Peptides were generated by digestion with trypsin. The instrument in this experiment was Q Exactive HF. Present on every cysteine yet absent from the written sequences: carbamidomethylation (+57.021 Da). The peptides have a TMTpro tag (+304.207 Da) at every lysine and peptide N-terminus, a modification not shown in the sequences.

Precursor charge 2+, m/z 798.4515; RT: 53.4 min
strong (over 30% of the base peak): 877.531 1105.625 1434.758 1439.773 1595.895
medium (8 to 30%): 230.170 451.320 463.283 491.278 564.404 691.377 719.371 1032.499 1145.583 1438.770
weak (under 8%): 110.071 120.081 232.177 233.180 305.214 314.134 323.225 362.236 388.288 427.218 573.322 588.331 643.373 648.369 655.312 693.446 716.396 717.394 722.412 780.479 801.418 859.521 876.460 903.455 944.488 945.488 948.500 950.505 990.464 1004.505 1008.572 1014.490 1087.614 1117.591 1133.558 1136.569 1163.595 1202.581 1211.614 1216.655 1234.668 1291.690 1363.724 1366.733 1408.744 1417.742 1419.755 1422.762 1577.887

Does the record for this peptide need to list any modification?
No, none to report.

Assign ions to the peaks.
1595.895 = parent; 877.531 = y5; 1105.625 = y7; 491.278 = b2; 719.371 = b4; 451.320 = y1; 1032.499 = b7; 691.377 = a4; 564.404 = y2; 463.283 = a2; 1145.583 = b8; 362.236 = b1; 305.214 = cleaved tag; 588.331 = b3; 693.446 = y3; 1008.572 = y6; 780.479 = y4; 903.455 = b6; 1004.505 = a7; 1234.668 = y8; 859.521 = y5-H2O; 1216.655 = y8-H2O; 1117.591 = a8; 314.134 = internal PSE; 655.312 = internal PMPSEL; 1087.614 = y7-H2O; 427.218 = internal PSEL; 1014.490 = b7-H2O

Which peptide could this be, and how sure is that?
GEPMPSELK (confident)

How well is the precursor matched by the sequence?
Referenced to the computed m/z of 798.4516, the error is -0.1 ppm.

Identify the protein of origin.
Glyoxylate reductase/hydroxypyruvate reductase (Grhpr, A0A8J8XIM5), residues 363 to 371.

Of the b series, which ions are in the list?
b1, b2, b3, b4, b6, b7 and b8.